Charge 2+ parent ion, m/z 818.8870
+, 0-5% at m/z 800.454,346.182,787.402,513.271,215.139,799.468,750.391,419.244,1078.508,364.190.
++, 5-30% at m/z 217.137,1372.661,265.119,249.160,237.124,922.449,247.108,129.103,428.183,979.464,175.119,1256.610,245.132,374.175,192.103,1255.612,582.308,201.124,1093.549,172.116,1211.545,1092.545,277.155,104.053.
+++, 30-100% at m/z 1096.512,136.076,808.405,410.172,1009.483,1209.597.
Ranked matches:
1) YTYISSNPEYMLR - 99%
PTMs: none | Elemental formula: C74H109N17O23S | Calculated monoisotopic mass: 1635.7603 Da | Share of listed intensity explained: 77% | Cleavages seen: 9 of 12 | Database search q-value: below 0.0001 | Precursor neutral mass: 1635.759 Da | Order taken from the database: Y1-T2, P8-E9, M11-L12
Marked peaks:
mz,ion
104.053,Imm-M
136.076,Imm-Y
175.119,y1
201.124,IS internal
237.124,a2
247.108,b2-18
249.160,YI-28 internal
265.119,b2
277.155,YI internal
364.190,YIS internal
410.172,b3-18
419.244,y3
428.183,b3
582.308,y4
808.405,y6
922.449,y7
1009.483,y8
1078.508,y9-18
1096.512,y9
1209.597,y10
1372.661,y11
Apparently also in the isolation window: MIEIVDARKEPSTPTMTIYLNDEFKGNR, charge 4, m/z 817.92; its peaks: b2 245.132, y3 346.182, b3 374.175, y6 750.391, y8 979.464, y9 1092.545, y10 1255.612

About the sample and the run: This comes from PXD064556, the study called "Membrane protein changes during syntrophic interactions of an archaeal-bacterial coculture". Species in the dataset: Nitratidesulfovibrio vulgaris str. Hildenborough and Methanococcus maripaludis S2. The sample: treatment: monoculture; material: whole cells; medium: CCMA medium, anaerobic, 37 °C; time: stationary phase. The protein sample was treated with trypsin for digestion. Acquisition details: instrument Orbitrap Exploris 480, fragmentation HCD.